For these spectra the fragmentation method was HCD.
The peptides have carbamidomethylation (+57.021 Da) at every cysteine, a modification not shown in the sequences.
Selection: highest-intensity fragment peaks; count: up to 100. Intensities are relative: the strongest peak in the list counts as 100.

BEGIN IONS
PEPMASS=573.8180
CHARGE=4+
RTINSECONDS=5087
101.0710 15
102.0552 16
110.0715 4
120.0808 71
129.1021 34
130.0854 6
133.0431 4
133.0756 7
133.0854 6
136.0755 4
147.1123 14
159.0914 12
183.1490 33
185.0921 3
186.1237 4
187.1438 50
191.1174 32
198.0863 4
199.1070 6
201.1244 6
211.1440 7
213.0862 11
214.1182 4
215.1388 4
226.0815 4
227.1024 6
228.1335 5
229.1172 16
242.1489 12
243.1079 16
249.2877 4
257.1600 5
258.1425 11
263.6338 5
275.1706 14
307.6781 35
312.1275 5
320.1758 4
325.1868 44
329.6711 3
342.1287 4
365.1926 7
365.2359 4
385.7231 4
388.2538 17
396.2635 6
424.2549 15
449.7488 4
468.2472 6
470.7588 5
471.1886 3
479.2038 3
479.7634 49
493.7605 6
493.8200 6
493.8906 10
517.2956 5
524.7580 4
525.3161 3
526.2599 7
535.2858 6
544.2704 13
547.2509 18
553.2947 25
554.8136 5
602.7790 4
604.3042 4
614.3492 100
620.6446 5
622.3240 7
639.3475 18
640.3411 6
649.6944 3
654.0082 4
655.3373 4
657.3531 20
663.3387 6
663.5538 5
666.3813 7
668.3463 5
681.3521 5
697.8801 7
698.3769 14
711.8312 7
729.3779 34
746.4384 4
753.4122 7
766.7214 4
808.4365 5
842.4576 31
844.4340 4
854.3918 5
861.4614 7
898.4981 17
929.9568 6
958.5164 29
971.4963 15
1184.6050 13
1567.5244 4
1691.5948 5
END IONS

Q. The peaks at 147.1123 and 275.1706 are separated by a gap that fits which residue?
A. The gap amounts to 128.0583; the matching residue is glutamine (Q) at residue mass 128.0586.

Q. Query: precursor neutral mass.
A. 2291.243 Da. Working: subtract the proton mass 1.00728 from the m/z, then multiply by 4.

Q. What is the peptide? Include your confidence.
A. TINQSLLQPLNVEIDPEIQK
P(correct): 99%
Lower-ranked matches: none

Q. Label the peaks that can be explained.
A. 101.0710 is imm Q; 102.0552 is imm E; 129.1021 is y1-H2O+; 130.0854 is y1-NH3+; 147.1123 is y1+; 187.1438 is a2+; 215.1388 is b2+; 257.1600 is y2-H2O+; 258.1425 is y2-NH3+; 275.1706 is y2+; 307.6781 is y5++; 325.1868 is int(PLN); 342.1287 is int(DPE); 365.1926 is y6++; 388.2538 is y3+; 424.2549 is int(PLNV); 468.2472 is int(PEIQ); 517.2956 is y4+; 526.2599 is b5-H2O+; 544.2704 is b5+; 553.2947 is int(PLNVE); 614.3492 is y5+; 639.3475 is b6-H2O+; 657.3531 is b6+; 666.3813 is int(PLNVEI); 697.8801 is y12++; 729.3779 is y6+; 753.4122 is b7-NH3+; 842.4576 is y7+; 898.4981 is b8+; 971.4963 is y8+; 1184.6050 is y10+

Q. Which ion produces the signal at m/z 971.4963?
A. The ion y8+ gives the peak at m/z 971.4963; it corresponds to the last 8 residues (EIDPEIQK), charge 1+.

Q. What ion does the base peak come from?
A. Peak at m/z 614.3492, assigned y5+: the last 5 residues (PEIQK), charge 1+.

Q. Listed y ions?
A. y1, y2, y3, y4, y5, y6, y7, y8, y10 and y12.

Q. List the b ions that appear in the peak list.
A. b2, b5, b6 and b8.